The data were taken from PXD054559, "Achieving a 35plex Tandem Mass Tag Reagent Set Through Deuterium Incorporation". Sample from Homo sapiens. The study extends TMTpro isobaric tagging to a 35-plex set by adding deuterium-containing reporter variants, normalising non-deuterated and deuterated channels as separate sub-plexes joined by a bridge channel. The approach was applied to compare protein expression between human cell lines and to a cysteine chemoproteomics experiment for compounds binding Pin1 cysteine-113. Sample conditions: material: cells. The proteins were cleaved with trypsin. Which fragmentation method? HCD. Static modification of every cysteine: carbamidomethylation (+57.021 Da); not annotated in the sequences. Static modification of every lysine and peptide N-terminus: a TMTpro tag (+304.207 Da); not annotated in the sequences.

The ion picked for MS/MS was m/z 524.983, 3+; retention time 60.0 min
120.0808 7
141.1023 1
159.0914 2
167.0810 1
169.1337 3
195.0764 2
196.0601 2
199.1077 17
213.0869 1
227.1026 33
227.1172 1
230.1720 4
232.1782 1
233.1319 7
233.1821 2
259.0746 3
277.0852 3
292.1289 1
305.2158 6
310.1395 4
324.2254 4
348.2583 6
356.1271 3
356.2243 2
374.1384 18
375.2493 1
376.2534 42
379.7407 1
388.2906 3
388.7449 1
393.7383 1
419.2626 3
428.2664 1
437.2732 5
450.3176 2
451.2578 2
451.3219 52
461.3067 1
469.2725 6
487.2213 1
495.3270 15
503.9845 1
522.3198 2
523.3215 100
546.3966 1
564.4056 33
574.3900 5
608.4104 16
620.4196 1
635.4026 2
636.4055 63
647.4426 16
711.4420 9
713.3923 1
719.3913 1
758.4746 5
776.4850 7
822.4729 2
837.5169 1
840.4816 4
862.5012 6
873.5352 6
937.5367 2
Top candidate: AFIPEM[Oxidation]LK
Confidence: very strong, 99%
Not ruled out: nothing close
Modifications: oxidation on M6
Elemental formula: C61[13C]14H123N11[15N]4O18S
Theoretical neutral mass: 1571.9242 Da
Share of listed intensity explained: 88%
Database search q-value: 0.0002
From protein: Nuclear respiratory factor 1 (NRF1, Q16656)
Neutral mass: 1571.927 Da
Residues whose order the peaks leave open: none
What each peak is:
  120.0808 Imm-F
  199.1077 int(PE-CO)
  227.1026 int(PE)
  259.0746 int(EM[Oxidation]-H2O)
  277.0852 int(EM[Oxidation])
  305.2158 tag ion
  324.2254 y3-CH4SO 2+
  348.2583 a1
  356.1271 int(PEM[Oxidation]-H2O)
  356.2243 y3 2+
  374.1384 int(PEM[Oxidation])
  376.2534 b1
  437.2732 y5-CH4SO 2+
  451.3219 y1
  469.2725 y5 2+
  487.2213 int(IPEM[Oxidation])
  495.3270 a2
  523.3215 b2
  546.3966 y2-H2O
  564.4056 y2
  608.4104 a3
  636.4055 b3
  647.4426 y3-CH4SO
  711.4420 y3
  776.4850 y4-CH4SO
  822.4729 y4-H2O
  840.4816 y4
  862.5012 b5
  873.5352 y5-CH4SO
  937.5367 y5